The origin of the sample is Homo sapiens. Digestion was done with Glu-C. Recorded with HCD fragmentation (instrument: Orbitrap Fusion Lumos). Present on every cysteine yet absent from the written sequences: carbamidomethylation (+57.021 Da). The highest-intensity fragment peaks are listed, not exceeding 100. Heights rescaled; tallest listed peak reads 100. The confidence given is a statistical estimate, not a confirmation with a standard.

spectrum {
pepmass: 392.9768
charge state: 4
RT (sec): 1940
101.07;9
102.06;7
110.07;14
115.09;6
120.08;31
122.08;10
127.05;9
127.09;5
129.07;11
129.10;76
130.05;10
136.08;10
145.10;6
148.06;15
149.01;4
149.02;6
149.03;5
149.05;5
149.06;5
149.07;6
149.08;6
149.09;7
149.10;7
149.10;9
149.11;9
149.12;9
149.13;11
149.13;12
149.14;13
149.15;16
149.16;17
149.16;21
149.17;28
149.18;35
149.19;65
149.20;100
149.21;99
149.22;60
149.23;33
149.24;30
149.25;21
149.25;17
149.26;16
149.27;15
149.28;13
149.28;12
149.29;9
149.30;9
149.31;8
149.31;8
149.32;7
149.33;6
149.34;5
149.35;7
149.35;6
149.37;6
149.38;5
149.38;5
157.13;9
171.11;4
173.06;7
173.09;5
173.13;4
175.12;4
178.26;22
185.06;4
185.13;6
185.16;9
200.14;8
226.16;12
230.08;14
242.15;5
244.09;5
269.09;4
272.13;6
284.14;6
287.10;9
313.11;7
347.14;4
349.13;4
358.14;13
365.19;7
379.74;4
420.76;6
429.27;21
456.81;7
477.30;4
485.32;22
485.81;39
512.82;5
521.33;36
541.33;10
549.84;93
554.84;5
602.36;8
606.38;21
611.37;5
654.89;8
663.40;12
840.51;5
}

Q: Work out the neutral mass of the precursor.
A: 1567.878 Da, which is the difference m/z − 1.00728 multiplied by 4.

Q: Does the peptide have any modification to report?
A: No, none to report.

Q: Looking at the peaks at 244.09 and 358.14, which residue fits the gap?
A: Observed 114.05, residue mass 114.04, matched to asparagine (N).

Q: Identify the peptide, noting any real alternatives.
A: AGDNLGALVRGLKRE
How sure: 0.99

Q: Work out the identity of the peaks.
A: 101.07 -> a2, 102.06 -> E immonium, 129.07 -> b2, 130.05 -> y1-H2O, 148.06 -> y1, 242.15 -> int(LGA), 244.09 -> b3, 287.10 -> int(GDN), 358.14 -> b4, 379.74 -> y6(2+), 420.76 -> y7-NH3(2+), 429.27 -> y7(2+), 477.30 -> y8-NH3(2+), 485.81 -> y8(2+), 512.82 -> y9-NH3(2+), 521.33 -> y9(2+), 541.33 -> y10-NH3(2+), 549.84 -> y10(2+), 602.36 -> y5, 606.38 -> y11(2+), 654.89 -> y12-NH3(2+), 663.40 -> y12(2+), 840.51 -> y7-NH3

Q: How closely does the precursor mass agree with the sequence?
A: The deviation from the calculated m/z of 392.9771 is -0.9 ppm.

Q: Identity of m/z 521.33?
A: Ion y9(2+) is the peak at m/z 521.33: the last 9 residues (ALVRGLKRE), charge 2+.

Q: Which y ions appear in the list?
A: y1, y5, y6, y7, y8, y9, y10, y11 and y12.